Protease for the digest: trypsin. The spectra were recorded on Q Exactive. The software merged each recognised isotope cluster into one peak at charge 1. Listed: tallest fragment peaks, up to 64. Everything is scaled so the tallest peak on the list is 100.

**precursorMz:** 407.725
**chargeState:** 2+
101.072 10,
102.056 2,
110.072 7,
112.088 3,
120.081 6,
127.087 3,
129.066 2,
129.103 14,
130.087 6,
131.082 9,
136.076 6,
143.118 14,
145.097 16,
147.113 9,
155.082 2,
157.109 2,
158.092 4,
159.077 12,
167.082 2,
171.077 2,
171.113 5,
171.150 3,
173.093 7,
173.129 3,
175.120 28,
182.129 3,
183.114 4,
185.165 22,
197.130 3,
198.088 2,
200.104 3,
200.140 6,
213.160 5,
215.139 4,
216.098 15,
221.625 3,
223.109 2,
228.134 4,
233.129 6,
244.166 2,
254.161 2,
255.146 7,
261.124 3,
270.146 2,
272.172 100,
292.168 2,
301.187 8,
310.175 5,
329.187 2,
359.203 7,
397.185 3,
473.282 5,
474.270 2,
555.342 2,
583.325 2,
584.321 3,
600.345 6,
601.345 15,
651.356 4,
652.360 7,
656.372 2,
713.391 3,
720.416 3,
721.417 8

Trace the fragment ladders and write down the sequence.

The precursor, m/z 407.725 with charge state 2+, has neutral mass 813.435 Da.

Series: y; read from: C-terminus; start: water plus a proton (19.018):
y1 175.120: +156.102 = R
y2 272.172: +97.052 = P
y ion 656.372: +384.200 = a gap that this step does not resolve
y ion 713.391: +57.019 = G
Whole peptide (MH+) minus the last y ion: 101.05 = T

We read the b series from the N-terminus, starting from a proton (1.007):
b2 159.077: +158.070 = a gap (could be A + S, or G + T, in either order)
b3 216.098: +57.021 = G
b4 329.187: +113.089 = L/I

Given the precursor mass, the b ion at 329.187 and the y ion at 272.172 break bonds that are 214.09 apart: a gap (could be D + V, in either order)

These singly charged ions give only part of the sequence: TGGL(214.09 Da)PR. Each L may be isoleucine.

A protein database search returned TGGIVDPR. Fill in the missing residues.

VD weighs 214.095, for the gap of 214.09.
Calculated mass 813.434 Da; observed 813.435 Da.

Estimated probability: 98%
Ions assigned: [(112.09, "immonium R-NH3"), (131.08, "a2"), (157.11, "y1-H2O"), (158.09, "y1-NH3"), (159.08, "b2"), (175.12, "y1"), (198.09, "b3-H2O"), (216.10, "b3"), (228.13, "int GGI"), (254.16, "y2-H2O"), (255.15, "y2-NH3"), (272.17, "y2"), (301.19, "a4"), (329.19, "b4"), (656.37, "y6"), (713.39, "y7")]